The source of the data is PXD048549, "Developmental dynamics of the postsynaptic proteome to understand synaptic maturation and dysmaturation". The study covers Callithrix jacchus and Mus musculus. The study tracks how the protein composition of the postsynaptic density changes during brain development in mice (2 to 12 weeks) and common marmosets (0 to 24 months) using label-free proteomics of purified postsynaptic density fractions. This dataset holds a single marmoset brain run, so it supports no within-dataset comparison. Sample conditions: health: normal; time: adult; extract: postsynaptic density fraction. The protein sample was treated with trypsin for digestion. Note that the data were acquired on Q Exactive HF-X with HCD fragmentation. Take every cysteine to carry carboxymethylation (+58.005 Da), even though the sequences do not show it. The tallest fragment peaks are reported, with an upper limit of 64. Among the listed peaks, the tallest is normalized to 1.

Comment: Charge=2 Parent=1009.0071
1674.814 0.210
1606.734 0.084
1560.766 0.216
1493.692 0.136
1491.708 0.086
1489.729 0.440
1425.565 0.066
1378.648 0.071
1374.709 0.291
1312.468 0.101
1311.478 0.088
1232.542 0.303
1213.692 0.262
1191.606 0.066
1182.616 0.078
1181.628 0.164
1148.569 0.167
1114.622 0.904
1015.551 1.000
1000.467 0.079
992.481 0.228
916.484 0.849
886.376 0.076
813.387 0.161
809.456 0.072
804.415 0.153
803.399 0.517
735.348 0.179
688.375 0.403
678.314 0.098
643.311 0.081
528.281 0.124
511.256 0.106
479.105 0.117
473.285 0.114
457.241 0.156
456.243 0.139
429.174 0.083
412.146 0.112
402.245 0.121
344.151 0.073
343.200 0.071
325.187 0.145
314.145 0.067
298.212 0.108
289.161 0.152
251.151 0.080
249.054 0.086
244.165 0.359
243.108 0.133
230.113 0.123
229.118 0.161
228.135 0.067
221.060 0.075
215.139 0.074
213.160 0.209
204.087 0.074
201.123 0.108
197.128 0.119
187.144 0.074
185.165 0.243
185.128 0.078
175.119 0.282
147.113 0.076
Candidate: LTQNADCVVVLDNTALNR, probability 99%
Mods: only the fixed ones
Chemical formula: C83H141N25O31S
Error: +2.5 ppm
Backbone bonds with an ion: 15 of 17
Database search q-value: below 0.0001
Precursor neutral mass: 2016.000 Da
Residues the ladder does not order: L1-T2, N13-T14
Fragment assignments:
y9 1015.551
y10 1114.622
y8 916.484
y7 803.399
y13 1489.729
y6 688.375
y12 1374.709
y1 175.119
y11 1213.692
VL-28 internal 185.165
y14 1560.766
y15 1674.814
VL internal 213.160
LD internal 229.118
b4 457.241
y2 289.161
b3-18 325.187
QN internal 243.108
b5 528.281
TQ internal 230.113
y3 402.245
b2-18 197.128
y4 473.285
LD-28 internal 201.123
VVV internal 298.212
b5-17 511.256
QNAD internal 429.174
b6 643.311
AL internal 185.128
a2 187.144
b2 215.139
b3 343.200
QNA internal 314.145
LN internal 228.135